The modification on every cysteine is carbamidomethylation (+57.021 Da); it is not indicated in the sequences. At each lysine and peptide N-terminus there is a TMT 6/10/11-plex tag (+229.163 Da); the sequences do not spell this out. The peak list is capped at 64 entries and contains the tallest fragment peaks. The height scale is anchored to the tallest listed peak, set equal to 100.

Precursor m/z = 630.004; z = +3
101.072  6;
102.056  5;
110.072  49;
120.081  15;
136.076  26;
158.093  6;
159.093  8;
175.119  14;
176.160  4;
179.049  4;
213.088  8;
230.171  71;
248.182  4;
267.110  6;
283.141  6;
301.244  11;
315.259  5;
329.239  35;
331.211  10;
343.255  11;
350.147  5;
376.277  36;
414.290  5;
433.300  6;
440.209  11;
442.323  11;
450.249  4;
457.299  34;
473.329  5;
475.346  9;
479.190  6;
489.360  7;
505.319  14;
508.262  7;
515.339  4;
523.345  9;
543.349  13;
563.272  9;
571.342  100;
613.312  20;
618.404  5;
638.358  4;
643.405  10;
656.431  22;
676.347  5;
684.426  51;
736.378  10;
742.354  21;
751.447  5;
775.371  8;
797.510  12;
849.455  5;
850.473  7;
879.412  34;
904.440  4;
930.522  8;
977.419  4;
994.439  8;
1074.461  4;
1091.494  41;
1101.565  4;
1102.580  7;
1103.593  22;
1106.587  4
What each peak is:
y1 175.119
y3 450.249
y4 613.312
y5 742.354
y6 879.412
y6²⁺ 440.209
y7 994.439
y8 1091.494
b1 329.239
b2 457.299
b3 571.342
b4 684.426
b5 797.510
y1-NH3 158.093
y7-NH3 977.419
y8-NH3 1074.461
a1 301.244
a3 543.349
a4 656.431
PD internal 213.088
HE internal 267.110
PDH internal 350.147
PDHE internal 479.190
imm. Q 101.072
imm. E 102.056
imm. H 110.072
imm. F 120.081
imm. Y 136.076
tag ion 230.171
Leading candidate: VQNLLPDHEYQFR
ID confidence: 0.99
Modified residues: only the fixed ones
Chemical formula: C83[13C]4H131N22[15N]O24
Intensity explained: 69%
Cleavages seen: 11 of 12
Source protein: Titin (TTN, Q8WZ42)
Measured neutral mass: 1886.990 Da

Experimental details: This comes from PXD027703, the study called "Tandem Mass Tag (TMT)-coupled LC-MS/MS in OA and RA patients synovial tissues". The sample material stems from Homo sapiens. Synovial tissue lysed in SDT buffer (SDS, Tris, DTT), trypsin digestion, TMT labelling, high pH reversed-phase fractionation into fractions, LC-MS/MS on Q Exactive. Conditions of this sample: run type: fraction series; material: synovial tissue; mixed groups: rheumatoid arthritis pools and osteoarthritis pools; extract: high pH reversed-phase peptide fraction. For digestion, trypsin was used. Mass spectrometer: Q Exactive. Fragmentation method: HCD.